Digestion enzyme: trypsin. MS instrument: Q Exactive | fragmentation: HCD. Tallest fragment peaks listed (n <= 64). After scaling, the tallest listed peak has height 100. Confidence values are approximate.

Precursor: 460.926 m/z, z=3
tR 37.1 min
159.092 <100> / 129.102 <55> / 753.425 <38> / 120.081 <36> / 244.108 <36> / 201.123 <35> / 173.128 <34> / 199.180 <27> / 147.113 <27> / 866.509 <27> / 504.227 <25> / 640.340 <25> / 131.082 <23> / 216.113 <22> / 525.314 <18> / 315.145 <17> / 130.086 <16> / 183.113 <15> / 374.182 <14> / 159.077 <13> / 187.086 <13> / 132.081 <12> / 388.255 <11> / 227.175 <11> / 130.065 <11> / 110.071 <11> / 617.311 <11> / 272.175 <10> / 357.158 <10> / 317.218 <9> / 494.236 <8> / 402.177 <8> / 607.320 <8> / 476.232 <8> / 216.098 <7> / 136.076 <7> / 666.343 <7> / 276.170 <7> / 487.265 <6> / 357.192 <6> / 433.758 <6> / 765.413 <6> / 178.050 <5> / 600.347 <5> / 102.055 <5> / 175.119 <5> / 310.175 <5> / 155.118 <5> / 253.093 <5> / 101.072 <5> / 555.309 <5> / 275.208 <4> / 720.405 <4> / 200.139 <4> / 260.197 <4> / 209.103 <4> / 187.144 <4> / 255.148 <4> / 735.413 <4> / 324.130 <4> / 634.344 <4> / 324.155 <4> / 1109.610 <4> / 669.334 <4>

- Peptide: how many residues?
  It contains 13 residues.

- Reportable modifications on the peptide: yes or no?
  No modification to report.

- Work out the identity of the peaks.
  110.07 immonium H
129.10 y(1)-H2O+
130.09 y(1)-NH3+
131.08 SA-CO internal
147.11 y(1)+
159.08 SA internal
159.09 immonium W
173.13 a(2)+
183.11 b(2)-H2O+
199.18 LI-CO internal
201.12 b(2)+
209.10 HA internal
216.10 SAG internal
216.11 GW-CO internal
227.18 LI internal
244.11 GW internal
253.09 DH internal
260.20 y(2)+
315.15 AGW internal
317.22 y(3)+
324.13 DHA internal
357.19 GWL internal
388.26 y(4)+
402.18 SAGW internal
433.76 y(8)++
525.31 y(5)+
555.31 y(10)++
634.34 y(12)++
640.34 y(6)+
735.41 y(7)-H2O+
753.43 y(7)+
866.51 y(8)+
1109.61 y(10)+

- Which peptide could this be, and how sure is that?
  ISAGWLIDHAGLK
Chance of being right: 99%
Alternatives: n/a